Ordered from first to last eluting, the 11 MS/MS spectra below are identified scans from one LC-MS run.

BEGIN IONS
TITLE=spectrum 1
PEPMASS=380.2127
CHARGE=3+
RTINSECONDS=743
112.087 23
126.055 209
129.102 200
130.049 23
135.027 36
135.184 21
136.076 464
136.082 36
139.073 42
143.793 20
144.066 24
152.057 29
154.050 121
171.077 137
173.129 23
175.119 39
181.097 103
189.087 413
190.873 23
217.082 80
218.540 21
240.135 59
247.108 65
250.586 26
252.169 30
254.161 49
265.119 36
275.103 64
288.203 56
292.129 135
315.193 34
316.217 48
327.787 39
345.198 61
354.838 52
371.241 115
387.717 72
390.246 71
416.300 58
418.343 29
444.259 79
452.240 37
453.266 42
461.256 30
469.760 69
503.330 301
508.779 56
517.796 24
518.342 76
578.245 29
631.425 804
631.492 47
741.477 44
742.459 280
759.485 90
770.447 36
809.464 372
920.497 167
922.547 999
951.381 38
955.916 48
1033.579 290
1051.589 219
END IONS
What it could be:
  SEYQKSKRI (0.99)
Annotation: 112.087: immonium R-NH3, 136.076: immonium Y, 189.087: a2, 217.082: b2, 252.169: y4++, 288.203: y2, 292.129: internal YQ, 316.217: y5++, 371.241: y6-H2O++, 416.300: y3, 453.266: y7-NH3++, 503.330: y4, 631.425: y5, 741.477: y6-H2O, 742.459: y6-NH3, 759.485: y6, 922.547: y7, 1033.579: y8-H2O, 1051.589: y8

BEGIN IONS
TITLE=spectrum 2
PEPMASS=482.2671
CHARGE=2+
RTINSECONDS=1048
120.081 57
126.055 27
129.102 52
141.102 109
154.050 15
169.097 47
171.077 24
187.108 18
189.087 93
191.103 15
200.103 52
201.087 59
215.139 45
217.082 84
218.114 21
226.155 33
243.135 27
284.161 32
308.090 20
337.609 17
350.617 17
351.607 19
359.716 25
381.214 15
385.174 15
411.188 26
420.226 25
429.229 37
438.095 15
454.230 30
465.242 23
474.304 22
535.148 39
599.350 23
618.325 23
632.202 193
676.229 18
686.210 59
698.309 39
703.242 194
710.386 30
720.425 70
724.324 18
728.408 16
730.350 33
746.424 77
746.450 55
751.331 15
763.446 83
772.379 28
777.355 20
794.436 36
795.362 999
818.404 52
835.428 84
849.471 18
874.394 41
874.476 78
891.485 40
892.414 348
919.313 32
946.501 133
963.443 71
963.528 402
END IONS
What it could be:
  KPKSGTFQA (0.90)
Annotation: 120.081: immonium F, 200.103: y2-H2O, 201.087: y2-NH3, 218.114: y2, 226.155: b2, 429.229: b8-NH3++, 599.350: b6, 728.408: b7-H2O, 746.424: b7, 818.404: y8-NH3, 835.428: y8, 874.476: b8, 963.528: parent

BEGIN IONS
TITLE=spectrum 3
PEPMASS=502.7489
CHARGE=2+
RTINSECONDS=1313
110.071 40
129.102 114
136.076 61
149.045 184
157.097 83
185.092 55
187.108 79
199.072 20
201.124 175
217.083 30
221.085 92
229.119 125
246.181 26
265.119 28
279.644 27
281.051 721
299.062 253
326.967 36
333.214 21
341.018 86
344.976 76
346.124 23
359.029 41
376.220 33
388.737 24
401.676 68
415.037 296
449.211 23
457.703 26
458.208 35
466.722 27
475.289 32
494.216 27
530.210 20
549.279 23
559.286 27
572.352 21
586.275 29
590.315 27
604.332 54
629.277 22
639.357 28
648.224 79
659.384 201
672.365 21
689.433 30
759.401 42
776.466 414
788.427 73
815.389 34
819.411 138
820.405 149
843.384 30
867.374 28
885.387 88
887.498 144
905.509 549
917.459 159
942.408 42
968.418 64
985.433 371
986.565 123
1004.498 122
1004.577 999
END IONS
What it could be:
  SPSEEVKSAA (0.90)
Annotation: 157.097: a2, 185.092: b2, 376.220: y4, 475.289: y5, 530.210: b5, 604.332: y6, 629.277: b6, 820.405: y8, 917.459: y9
Further peaks fit a co-eluting peptide: VESSRISKV (2+), giving 229.119: b2, 246.181: y2, 333.214: y3, 559.286: b5, 672.365: b6, 689.433: y6, 759.401: b7, 776.466: y7, 887.498: b8, 905.509: y8

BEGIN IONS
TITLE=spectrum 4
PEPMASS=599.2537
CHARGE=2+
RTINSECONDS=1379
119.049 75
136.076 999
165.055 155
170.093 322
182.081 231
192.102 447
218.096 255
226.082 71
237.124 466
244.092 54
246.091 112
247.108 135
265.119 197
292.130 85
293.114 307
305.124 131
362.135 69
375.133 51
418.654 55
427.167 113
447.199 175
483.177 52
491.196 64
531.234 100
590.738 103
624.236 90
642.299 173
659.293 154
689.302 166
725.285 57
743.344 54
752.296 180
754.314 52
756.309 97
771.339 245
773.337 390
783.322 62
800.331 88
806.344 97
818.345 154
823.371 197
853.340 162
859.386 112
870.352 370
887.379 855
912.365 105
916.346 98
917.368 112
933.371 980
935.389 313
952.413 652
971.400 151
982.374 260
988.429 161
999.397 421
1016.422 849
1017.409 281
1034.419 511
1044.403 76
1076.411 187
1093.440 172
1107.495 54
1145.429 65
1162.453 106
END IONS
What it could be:
  NMERQNNEY (0.99)
Annotation: 136.076: immonium Y, 182.081: y1, 218.096: a2, 226.082: internal NE-H2O, 244.092: internal NE, 246.091: b2, 293.114: y2-H2O, 375.133: b3, 531.234: b4, 590.738: parent-NH3++, 659.293: b5, 756.309: b6-NH3, 773.337: b6, 806.344: y6-NH3, 823.371: y6, 859.386: a7, 870.352: b7-NH3, 887.379: b7, 935.389: y7-NH3, 952.413: y7, 988.429: a8, 999.397: b8-NH3, 1016.422: b8
Further peaks fit a co-eluting peptide: YTDENQHQY (2+), giving 265.119: b2, 447.199: y3, 689.302: y5, 818.345: y6, 933.371: y7, 1034.419: y8

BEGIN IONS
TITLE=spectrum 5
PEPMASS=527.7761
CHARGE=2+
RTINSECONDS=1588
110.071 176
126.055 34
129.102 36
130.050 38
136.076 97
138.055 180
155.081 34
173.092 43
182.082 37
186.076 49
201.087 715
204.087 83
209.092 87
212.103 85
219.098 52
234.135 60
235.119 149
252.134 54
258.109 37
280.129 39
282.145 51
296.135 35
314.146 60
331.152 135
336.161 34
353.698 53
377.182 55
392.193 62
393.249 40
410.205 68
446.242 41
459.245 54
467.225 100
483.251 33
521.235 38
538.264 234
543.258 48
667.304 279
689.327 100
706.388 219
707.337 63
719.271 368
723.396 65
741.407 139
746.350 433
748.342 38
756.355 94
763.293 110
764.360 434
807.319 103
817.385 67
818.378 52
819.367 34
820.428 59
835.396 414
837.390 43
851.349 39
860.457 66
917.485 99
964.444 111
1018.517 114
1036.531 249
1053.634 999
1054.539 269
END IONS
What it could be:
  HPNPPVVHSA (0.99)
Annotation: 110.071: immonium H, 235.119: b2, 296.135: y3-H2O, 314.146: y3, 331.152: b3-H2O, 353.698: y7++, 459.245: y9++, 483.251: b9++, 706.388: y7, 723.396: b7-H2O, 741.407: b7, 820.428: y8, 860.457: b8-H2O, 917.485: y9, 1054.539: parent

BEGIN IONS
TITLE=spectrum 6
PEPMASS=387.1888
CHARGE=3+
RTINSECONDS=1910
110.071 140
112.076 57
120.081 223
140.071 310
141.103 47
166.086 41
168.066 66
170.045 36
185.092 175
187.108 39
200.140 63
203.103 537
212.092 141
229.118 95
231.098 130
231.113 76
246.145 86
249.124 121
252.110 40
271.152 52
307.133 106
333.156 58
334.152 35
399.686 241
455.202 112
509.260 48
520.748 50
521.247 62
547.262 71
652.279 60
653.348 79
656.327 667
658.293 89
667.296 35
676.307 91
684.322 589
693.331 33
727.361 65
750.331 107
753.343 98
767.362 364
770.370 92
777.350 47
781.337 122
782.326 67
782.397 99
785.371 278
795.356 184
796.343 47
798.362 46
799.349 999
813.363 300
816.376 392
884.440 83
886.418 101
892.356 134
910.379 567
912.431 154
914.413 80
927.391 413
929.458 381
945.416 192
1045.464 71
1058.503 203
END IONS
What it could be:
  TEFERNHNI (0.99)
Annotation: 110.071: immonium H, 120.081: immonium F, 203.103: a2, 229.118: y2-NH3, 231.098: b2, 246.145: y2, 520.748: y8-H2O++, 521.247: y8-NH3++, 547.262: internal FERN, 653.348: y5, 777.350: b6, 782.397: y6, 886.418: a7, 912.431: y7-NH3, 914.413: b7, 929.458: y7, 1058.503: y8

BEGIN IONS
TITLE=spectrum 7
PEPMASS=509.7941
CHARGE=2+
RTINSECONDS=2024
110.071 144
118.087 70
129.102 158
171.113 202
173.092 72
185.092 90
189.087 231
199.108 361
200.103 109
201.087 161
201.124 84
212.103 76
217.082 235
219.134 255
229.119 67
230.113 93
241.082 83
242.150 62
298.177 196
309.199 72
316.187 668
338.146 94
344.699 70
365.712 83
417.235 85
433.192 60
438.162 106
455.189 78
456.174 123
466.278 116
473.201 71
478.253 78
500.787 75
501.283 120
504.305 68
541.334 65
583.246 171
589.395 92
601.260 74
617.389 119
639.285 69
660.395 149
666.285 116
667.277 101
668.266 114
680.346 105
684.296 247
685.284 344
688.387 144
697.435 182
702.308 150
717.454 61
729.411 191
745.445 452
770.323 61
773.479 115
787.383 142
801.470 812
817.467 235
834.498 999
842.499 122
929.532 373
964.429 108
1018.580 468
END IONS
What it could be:
  SPHRPILQA (0.99)
Annotation: 110.071: immonium H, 185.092: b2, 200.103: y2-H2O, 201.087: y2-NH3, 344.699: b6++, 466.278: y8++, 478.253: b4, 500.787: parent-H2O++, 501.283: parent-NH3++, 504.305: internal HRPI, 541.334: y5, 660.395: a6, 688.387: b6, 697.435: y6, 773.479: a7, 801.470: b7, 817.467: y7-NH3, 834.498: y7, 929.532: b8, 1018.580: parent
Further peaks fit a co-eluting peptide: QENTQTPTV (2+), giving 118.087: y1, 219.134: y2, 316.187: y3, 417.235: y4, 473.201: b4, 601.260: b5, 702.308: b6

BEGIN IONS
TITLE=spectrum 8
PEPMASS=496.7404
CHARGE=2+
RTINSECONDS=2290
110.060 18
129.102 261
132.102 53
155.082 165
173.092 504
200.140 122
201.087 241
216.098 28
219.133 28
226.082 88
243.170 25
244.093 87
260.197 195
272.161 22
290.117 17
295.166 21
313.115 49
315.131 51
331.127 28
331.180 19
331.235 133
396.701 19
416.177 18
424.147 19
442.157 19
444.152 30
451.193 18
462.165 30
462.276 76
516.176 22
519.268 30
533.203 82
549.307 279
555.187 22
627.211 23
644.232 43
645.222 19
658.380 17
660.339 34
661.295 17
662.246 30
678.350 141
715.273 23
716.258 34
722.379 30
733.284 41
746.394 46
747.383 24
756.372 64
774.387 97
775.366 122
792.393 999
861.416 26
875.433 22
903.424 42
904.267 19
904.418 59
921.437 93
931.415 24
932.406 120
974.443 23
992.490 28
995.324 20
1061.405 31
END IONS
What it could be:
  AENESMAKI (0.99)
Annotation: 132.102: y1, 173.092: a2, 200.140: internal AK, 201.087: b2, 216.098: internal EN-CO, 226.082: internal EN-H2O, 243.170: y2-NH3, 244.093: internal EN, 260.197: y2, 290.117: internal SMA, 313.115: internal NES-H2O, 315.131: b3, 331.127: internal NES, 331.180: internal MAK, 331.235: y3, 396.701: y7++, 462.165: internal NESM, 462.276: y4, 549.307: y5, 644.232: b6-H2O, 645.222: b6-NH3, 660.339: y6-H2O, 662.246: b6, 678.350: y6, 715.273: b7-H2O, 716.258: b7-NH3, 733.284: b7, 774.387: y7-H2O, 775.366: y7-NH3, 792.393: y7, 903.424: y8-H2O, 904.418: y8-NH3, 921.437: y8

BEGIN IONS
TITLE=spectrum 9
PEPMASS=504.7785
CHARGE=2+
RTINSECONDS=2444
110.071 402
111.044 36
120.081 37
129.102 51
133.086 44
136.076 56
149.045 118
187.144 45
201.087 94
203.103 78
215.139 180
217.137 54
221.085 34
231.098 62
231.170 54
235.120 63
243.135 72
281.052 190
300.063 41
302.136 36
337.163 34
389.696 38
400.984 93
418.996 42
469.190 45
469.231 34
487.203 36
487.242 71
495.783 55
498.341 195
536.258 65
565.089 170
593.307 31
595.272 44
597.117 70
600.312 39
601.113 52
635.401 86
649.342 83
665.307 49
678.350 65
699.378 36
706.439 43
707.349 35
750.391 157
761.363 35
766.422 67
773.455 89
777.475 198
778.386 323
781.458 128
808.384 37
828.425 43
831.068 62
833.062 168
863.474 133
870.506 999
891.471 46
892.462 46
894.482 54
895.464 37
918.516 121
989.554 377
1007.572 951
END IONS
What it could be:
  LEAQHQALV (0.99)
Annotation: 110.071: immonium H, 215.139: a2, 231.170: y2, 243.135: b2, 389.696: b7++, 707.349: b6, 750.391: a7, 761.363: b7-NH3, 766.422: y7, 778.386: b7, 863.474: a8, 891.471: b8, 895.464: y8

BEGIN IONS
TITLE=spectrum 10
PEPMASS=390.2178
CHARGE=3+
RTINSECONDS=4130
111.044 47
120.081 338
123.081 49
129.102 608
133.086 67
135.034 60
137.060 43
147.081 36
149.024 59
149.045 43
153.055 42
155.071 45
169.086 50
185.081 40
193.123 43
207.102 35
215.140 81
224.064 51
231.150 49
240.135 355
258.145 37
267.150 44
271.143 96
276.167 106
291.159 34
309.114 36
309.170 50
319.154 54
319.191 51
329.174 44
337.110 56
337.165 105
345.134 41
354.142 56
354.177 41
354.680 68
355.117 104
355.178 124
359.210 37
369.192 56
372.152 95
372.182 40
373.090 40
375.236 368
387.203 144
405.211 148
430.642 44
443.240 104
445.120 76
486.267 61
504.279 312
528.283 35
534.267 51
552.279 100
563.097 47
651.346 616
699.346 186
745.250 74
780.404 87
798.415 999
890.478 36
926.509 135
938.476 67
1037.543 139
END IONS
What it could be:
  LEKFFETRV (0.99)
Annotation: 120.081: immonium F, 215.140: a2, 240.135: internal EK-H2O, 258.145: internal EK, 375.236: y3, 387.203: internal EKF-H2O, 405.211: internal EKF, 486.267: y4-H2O, 504.279: y4, 528.283: y8++, 534.267: internal FETR, 552.279: internal EKFF, 651.346: y5, 780.404: y6-H2O, 798.415: y6, 926.509: y7, 1037.543: y8-H2O

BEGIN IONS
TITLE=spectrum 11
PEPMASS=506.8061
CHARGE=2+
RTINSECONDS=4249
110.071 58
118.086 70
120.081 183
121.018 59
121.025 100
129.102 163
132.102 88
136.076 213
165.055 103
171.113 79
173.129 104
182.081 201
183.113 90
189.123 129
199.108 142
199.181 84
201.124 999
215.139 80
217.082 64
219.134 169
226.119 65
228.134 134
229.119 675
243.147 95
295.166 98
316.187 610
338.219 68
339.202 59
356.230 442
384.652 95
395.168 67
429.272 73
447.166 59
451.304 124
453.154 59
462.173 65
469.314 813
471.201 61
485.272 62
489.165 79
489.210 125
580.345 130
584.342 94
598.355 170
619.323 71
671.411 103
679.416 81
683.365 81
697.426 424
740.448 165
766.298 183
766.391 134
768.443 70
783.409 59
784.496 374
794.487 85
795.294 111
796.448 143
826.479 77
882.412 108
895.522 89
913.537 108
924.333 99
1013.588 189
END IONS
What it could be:
  VELNKIPTV (0.99)
Annotation: 118.086: y1, 201.124: a2, 219.134: y2, 229.119: b2, 316.187: y3, 356.230: internal LNK, 429.272: y4, 469.314: internal LNKI, 485.272: internal ELNK, 584.342: b5, 671.411: y6, 679.416: b6-H2O, 697.426: b6, 784.496: y7, 895.522: b8, 913.537: y8

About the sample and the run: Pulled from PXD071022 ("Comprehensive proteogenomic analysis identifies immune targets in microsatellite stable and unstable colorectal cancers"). organism=Homo sapiens. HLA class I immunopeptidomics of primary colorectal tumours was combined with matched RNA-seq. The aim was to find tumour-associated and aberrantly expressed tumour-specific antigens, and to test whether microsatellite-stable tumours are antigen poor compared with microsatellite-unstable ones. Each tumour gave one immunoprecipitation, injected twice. Recorded for this sample: material: primary tumor tissue (large intestine); clinical group: mucinous adenocarcinoma; extract: HLA class I peptides (W6/32 immunoprecipitation). These are peptides measured without any protease digest. The peptides were measured on Orbitrap Ascend.